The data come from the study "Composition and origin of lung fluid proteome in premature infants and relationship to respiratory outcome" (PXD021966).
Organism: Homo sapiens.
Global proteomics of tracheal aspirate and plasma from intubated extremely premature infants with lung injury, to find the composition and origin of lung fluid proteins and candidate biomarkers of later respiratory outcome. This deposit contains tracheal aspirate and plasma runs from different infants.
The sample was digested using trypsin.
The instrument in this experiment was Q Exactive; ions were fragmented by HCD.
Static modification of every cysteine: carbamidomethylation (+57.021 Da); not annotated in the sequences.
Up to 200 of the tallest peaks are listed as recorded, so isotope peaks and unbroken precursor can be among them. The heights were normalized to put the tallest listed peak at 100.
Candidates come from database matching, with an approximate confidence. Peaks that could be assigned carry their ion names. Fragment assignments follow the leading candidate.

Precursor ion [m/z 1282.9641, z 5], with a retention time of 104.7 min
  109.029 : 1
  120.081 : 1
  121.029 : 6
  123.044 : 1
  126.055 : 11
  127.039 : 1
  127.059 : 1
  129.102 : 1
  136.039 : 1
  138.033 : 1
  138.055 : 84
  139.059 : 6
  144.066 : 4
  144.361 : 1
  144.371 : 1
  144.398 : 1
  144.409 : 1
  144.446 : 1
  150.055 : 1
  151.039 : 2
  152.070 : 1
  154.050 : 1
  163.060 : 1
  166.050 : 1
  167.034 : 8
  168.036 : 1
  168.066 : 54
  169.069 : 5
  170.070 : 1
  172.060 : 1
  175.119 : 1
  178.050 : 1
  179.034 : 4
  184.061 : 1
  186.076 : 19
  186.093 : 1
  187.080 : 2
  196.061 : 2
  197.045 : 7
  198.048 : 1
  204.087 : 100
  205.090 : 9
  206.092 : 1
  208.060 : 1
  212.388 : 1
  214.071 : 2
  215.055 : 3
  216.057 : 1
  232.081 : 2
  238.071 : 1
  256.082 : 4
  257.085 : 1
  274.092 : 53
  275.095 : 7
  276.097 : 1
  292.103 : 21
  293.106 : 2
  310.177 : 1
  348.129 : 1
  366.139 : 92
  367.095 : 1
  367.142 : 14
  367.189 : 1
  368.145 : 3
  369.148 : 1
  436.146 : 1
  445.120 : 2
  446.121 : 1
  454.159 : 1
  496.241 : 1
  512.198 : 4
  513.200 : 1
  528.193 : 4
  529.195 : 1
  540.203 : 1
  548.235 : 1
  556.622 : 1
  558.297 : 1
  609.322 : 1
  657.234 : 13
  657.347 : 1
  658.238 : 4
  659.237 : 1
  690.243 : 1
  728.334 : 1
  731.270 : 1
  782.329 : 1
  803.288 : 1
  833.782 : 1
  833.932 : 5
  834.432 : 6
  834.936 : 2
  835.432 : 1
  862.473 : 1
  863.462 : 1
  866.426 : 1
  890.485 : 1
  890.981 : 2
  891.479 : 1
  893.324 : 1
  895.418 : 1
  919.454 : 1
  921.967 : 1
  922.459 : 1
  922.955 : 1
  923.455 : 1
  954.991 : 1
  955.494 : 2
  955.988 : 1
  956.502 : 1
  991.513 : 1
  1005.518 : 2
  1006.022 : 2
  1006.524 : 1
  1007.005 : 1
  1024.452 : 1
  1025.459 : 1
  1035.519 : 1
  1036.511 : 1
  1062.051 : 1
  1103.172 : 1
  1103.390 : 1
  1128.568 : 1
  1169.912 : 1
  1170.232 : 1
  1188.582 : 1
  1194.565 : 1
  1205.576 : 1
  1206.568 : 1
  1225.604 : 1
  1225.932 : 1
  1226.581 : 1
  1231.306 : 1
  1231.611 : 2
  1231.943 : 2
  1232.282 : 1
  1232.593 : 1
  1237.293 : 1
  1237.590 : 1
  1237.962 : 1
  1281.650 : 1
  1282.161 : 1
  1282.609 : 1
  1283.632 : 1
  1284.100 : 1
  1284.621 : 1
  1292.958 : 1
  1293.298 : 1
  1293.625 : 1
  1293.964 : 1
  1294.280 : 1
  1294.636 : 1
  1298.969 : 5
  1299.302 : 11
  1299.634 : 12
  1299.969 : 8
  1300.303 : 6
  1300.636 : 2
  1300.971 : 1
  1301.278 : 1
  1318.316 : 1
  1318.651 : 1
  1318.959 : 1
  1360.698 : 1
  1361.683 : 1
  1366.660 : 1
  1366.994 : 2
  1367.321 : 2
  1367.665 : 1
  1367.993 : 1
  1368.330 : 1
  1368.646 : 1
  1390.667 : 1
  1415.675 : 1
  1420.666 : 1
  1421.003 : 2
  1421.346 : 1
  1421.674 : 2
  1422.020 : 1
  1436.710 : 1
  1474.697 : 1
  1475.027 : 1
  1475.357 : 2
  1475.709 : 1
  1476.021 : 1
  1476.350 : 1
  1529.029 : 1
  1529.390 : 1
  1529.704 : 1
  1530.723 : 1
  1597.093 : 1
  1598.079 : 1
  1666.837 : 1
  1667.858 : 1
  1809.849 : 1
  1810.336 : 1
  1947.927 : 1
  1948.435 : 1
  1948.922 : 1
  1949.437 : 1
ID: no reliable match